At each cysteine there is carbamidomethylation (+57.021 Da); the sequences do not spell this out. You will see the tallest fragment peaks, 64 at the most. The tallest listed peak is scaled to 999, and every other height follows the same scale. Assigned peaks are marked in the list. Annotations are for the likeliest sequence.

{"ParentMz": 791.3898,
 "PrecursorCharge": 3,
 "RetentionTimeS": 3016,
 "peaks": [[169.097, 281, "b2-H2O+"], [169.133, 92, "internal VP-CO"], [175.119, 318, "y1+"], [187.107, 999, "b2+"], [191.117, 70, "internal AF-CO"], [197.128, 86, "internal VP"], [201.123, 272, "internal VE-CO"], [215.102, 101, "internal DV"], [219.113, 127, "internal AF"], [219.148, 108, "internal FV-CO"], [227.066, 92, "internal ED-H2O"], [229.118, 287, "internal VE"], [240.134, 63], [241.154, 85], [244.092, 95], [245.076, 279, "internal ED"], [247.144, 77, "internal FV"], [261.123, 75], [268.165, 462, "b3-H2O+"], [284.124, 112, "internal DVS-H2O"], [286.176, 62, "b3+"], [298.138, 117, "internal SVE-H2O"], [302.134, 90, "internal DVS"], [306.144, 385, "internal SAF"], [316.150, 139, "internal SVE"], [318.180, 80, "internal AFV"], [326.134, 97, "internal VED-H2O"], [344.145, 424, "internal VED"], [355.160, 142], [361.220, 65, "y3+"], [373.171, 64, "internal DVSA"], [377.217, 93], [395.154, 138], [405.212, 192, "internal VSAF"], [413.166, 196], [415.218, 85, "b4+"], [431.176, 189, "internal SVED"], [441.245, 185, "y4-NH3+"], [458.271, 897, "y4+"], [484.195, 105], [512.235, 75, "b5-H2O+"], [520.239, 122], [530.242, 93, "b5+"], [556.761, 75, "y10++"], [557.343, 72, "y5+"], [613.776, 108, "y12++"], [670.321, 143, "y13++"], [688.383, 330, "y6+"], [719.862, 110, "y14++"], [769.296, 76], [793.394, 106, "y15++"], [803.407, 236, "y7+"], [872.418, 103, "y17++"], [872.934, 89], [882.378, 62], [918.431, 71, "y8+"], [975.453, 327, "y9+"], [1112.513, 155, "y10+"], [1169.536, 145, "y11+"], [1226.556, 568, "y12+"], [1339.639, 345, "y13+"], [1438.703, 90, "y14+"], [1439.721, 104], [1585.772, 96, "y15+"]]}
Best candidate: VSVEDVSAFVLGGHGDDMVPSVR
Match confidence: 0.99
Calculated mass: 2371.1478 Da | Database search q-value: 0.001 | Observed mass: 2371.148 Da

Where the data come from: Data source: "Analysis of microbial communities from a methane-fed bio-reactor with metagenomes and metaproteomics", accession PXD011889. Urea lysis with sonication, reduction/alkylation, two-step trypsin digestion, high-pH reverse-phase fractionation pooled into four fractions; nanoLC (EASY-nLC 1000) C18 gradient, NSI, Q Exactive Plus data-dependent MS/MS (top 20). The sample: organism: bioreactor microbial community (Methylocystis, Pseudoxanthomonas, Meiothermus); treatment: methane with selenate as electron acceptor. enzyme=trypsin. Spectra from Q Exactive Plus, fragmentation method HCD.